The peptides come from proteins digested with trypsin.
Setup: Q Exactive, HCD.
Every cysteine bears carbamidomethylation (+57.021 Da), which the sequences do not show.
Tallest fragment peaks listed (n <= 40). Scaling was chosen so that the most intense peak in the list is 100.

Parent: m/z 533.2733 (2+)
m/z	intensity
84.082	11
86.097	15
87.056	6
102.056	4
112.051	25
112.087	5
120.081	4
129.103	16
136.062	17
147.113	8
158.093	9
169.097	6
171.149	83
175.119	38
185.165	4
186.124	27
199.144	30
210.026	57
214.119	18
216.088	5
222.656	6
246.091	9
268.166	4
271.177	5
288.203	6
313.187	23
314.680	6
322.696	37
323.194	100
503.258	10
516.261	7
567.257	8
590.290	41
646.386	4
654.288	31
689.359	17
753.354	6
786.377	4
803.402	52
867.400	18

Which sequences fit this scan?
VVNVSSM[Oxidation]ASR
Assignment confidence: 99%

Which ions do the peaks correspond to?
87.06 → immonium N
112.09 → immonium R-NH3
158.09 → y1-NH3
171.15 → a2
175.12 → y1
199.14 → b2
313.19 → b3
503.26 → y5-CH4SO
567.26 → y5
590.29 → y6-CH4SO
654.29 → y6
689.36 → y7-CH4SO
753.35 → y7
786.38 → b8-H2O
803.40 → y8-CH4SO
867.40 → y8